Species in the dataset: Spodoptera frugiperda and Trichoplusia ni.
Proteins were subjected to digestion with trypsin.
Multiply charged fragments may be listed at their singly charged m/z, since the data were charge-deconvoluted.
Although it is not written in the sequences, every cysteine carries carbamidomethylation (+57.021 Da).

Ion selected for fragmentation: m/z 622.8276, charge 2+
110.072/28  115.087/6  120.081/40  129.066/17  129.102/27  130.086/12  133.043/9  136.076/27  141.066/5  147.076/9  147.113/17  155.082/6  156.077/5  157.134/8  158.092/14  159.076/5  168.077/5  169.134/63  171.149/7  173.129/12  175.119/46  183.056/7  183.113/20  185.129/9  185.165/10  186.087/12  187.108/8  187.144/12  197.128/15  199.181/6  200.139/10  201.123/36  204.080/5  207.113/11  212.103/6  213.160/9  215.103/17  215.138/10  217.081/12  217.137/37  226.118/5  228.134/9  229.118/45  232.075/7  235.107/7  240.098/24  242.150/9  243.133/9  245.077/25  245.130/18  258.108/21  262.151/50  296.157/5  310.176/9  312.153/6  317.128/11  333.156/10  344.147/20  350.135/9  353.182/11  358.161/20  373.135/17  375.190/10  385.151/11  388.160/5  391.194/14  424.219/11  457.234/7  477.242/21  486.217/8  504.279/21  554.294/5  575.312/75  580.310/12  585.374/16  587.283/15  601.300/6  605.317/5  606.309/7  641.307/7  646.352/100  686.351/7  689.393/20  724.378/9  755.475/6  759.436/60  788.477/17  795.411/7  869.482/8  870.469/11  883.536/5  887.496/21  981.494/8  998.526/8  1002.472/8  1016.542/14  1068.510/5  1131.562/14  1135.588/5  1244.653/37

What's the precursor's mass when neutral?
It comes to 1243.641 Da, via (m/z − 1.00728) × 2.

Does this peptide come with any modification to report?
No, there is none to report.

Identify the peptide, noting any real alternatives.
{"LDEQLAALESR": "99%"}

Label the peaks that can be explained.
y6	646.352
y5	575.312
y7	759.436
y2	262.151
y1	175.119
b2	229.118
p	1244.653
a2	201.123
y4	504.279
y8	887.496
b3	358.161
int. DEQ	373.135
y10	1131.562
y3	391.194
y9	1016.542
y1-NH3	158.092
y8-NH3	870.469
b4	486.217
y8-H2O	869.482
y9-H2O	998.526